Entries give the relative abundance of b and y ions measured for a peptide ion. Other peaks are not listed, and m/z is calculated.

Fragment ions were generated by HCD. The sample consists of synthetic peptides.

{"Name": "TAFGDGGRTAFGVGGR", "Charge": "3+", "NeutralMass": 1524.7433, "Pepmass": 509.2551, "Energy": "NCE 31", "Mz": [173.09,175.12,289.16,320.16,388.23,445.25,489.27,517.78,575.29,592.32,603.80,663.36,677.34,712.86,762.35,764.40], "abundance": [20,6,3,2,1,5,3,44,31,5,84,3,100,9,2,3], "assignment": ["b2","y1","y3","b3","y4","y5","y10++","y11++","y12++","y6","y13++","y7","y14++","y15++","b8","y8"]}

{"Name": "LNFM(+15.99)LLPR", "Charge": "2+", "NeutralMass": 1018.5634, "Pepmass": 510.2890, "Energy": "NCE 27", "Mz": [175.12,228.13,272.17,323.19,375.20,385.26,396.73,453.75,498.34,522.24,635.32,645.38,748.41,792.44,845.46,906.49], "abundance": [7,71,94,4,15,39,67,14,69,14,11,50,6,100,1,31], "assignment": ["y1","b2","y2","y5++","b3","y3","y6++","y7++","y4","b4","b5","y5","b6","y6","b7","y7"]}

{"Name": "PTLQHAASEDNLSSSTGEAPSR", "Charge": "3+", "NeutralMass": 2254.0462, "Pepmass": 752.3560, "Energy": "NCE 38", "Mz": [175.12,199.11,289.16,324.68,359.20,360.20,403.71,430.24,440.25,525.75,559.28,577.31,582.77,616.30,639.31,648.35,717.35,719.38,804.38,806.42,891.42,978.45,1050.49,1164.53], "abundance": [41,40,8,8,40,15,8,80,9,40,19,26,29,75,9,32,42,37,45,18,78,100,26,29], "assignment": ["y1","b2","b5++","b6++","y3","b7++","b8++","y4","b4","b10++","y5","b5","b11++","y6","b12++","b6","y7","b7","y8","b8","y9","y10","b10","b11"]}

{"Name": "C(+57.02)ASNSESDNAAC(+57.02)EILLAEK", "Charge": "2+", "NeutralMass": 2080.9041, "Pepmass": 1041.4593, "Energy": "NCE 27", "Mz": [147.11,232.08,276.16,319.11,347.19,460.28,520.18,573.36,686.44,815.49,975.52,1036.36,1046.56,1117.59,1231.64,1346.66,1433.69,1562.74,1649.77,1763.81], "abundance": [23,60,37,44,100,77,27,70,15,24,33,19,52,46,24,35,89,41,35,18], "assignment": ["y1","b2","y2","b3","y3","y4","b5","y5","y6","y7","y8","b10","y9","y10","y11","y12","y13","y14","y15","y16"]}

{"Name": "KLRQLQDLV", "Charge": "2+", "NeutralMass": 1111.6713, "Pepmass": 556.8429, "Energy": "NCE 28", "Mz": [118.09,231.17,320.22,346.20,384.25,398.29,441.76,474.26,498.30,526.35,639.43,767.49,871.50,882.52,984.58,995.60], "abundance": [4,10,2,2,9,2,100,2,83,1,8,15,7,26,8,7], "assignment": ["y1","y2","b5++","y3","b6++","b3","b7++","y4","b8++","b4","b5","b6","y7","b7","y8","b8"]}

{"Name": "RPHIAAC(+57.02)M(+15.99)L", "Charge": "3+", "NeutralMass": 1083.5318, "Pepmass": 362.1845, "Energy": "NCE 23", "Mz": [132.10,196.11,252.66,254.16,279.14,323.69,391.22,403.71,416.20,477.23,504.30,575.34,646.38,806.41], "abundance": [21,6,8,62,2,32,35,100,1,11,7,6,21,9], "assignment": ["y1","b3++","b4++","b2","y2","b6++","b3","b7++","y7++","b8++","b4","b5","b6","b7"]}

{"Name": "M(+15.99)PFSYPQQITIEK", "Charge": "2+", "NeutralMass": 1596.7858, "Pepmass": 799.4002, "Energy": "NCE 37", "Mz": [147.11,245.10,276.16,389.24,392.16,478.77,479.20,490.29,603.37,642.26,731.43,859.49,867.37,956.54,995.43,1119.60,1206.64,1353.70,1450.76], "abundance": [27,49,43,21,41,15,13,60,25,16,16,7,7,100,4,16,20,7,2], "assignment": ["y1","b2","y2","y3","b3","y8++","b4","y4","y5","b5","y6","y7","b7","y8","b8","y9","y10","y11","y12"]}

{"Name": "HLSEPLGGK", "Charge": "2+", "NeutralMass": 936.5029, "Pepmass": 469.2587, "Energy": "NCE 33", "Mz": [147.11,204.13,251.15,261.16,282.64,338.18,367.70,374.24,467.22,471.29,564.28,600.34,677.36,687.37,734.38,791.40,800.45], "abundance": [18,20,67,54,2,6,1,7,36,100,6,5,6,77,3,5,48], "assignment": ["y1","y2","b2","y3","b5++","b3","b7++","y4","b4","y5","b5","y6","b6","y7","b7","b8","y8"]}